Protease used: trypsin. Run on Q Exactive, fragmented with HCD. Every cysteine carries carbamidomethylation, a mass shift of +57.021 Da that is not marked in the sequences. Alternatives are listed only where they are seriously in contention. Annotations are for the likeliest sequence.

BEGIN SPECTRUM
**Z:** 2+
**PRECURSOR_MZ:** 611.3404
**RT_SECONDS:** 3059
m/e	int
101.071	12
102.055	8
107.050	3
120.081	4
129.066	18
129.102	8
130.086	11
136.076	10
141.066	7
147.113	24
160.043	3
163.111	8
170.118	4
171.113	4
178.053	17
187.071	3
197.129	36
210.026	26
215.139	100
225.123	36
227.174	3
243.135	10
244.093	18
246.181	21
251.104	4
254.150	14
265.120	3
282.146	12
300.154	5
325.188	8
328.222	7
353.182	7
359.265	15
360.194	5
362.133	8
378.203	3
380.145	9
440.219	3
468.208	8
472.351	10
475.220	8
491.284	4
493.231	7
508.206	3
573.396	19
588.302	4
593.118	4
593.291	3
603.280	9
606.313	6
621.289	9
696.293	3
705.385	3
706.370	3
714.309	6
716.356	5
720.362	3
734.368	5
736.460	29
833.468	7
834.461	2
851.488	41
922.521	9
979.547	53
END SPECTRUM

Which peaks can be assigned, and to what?
147.11 [y1 +K], 246.18 [y2 +V], 359.27 [y3 +L], 472.35 [y4 +L], 573.40 [y5 +T], 736.46 [y6 +Y], 851.49 [y7 +D], 922.52 [y8 +A], 979.55 [y9 +G], 243.14 [b2 +EL], 300.15 [b3 +G], 129.10 [y1-H2O], 130.09 [y1-NH3], 833.47 [y7-H2O], 834.46 [y7-NH3], 225.12 [b2-H2O], 282.15 [b3-H2O], 353.18 [b4-H2O], 468.21 [b5-H2O], 102.06 [a1], 215.14 [a2], 101.07 [int GA-CO], 129.07 [int GA], 171.11 [int LG], 187.07 [int AD], 227.17 [int LL], 244.09 [int GAD], 265.12 [int YT], 328.22 [int TLL], 360.19 [int YTL-H2O], 362.13 [int DYT-H2O], 378.20 [int YTL], 380.15 [int DYT], 491.28 [int YTLL], 493.23 [int DYTL], 136.08 [immonium Y]

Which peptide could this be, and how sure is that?
ELGADYTLLVK
Probability: 0.99